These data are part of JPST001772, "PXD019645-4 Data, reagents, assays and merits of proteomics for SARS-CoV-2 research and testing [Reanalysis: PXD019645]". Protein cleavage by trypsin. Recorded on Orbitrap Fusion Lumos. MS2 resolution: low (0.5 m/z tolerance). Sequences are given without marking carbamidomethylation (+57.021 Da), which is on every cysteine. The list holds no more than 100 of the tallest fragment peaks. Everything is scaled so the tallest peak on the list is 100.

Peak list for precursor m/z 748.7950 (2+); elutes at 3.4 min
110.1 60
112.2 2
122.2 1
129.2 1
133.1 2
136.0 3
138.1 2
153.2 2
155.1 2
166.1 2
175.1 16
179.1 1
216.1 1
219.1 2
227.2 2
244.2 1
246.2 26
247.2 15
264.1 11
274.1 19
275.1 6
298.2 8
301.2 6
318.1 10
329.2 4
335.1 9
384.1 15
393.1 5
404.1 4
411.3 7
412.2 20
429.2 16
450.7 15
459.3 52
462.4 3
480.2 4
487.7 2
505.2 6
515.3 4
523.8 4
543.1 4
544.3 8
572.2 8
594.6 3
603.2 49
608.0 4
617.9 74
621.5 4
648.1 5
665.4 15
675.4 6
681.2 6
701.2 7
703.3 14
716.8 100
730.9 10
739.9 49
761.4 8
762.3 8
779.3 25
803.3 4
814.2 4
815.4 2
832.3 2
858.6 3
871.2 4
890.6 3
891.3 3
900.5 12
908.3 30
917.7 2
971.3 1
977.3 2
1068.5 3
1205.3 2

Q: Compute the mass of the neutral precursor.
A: M = (m/z − 1.00728) × 2 = 1495.575 Da.

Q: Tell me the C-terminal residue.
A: R (arginine).

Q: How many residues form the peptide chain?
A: Length: 11 residues.

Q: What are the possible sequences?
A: QYHCENCGICR, probability 99%

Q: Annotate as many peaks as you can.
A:
- y1, 175.1
- y2, 335.1
- y4, 505.2
- y5, 665.4
- y6, 779.3
- y7, 908.3
- y8, 1068.5
- y9++, 603.2
- b3, 429.2
- b6, 832.3
- y2-NH3, 318.1
- y6-H2O, 761.4
- y7-NH3, 891.3
- b2-H2O, 274.1
- b3-H2O, 411.3
- b3-NH3, 412.2
- b4-NH3, 572.2
- b5-NH3, 701.2
- b6-H2O, 814.2
- a2, 264.1
- precursor-H2O++, 739.9
- imm. H, 110.1
- imm. Y, 136.0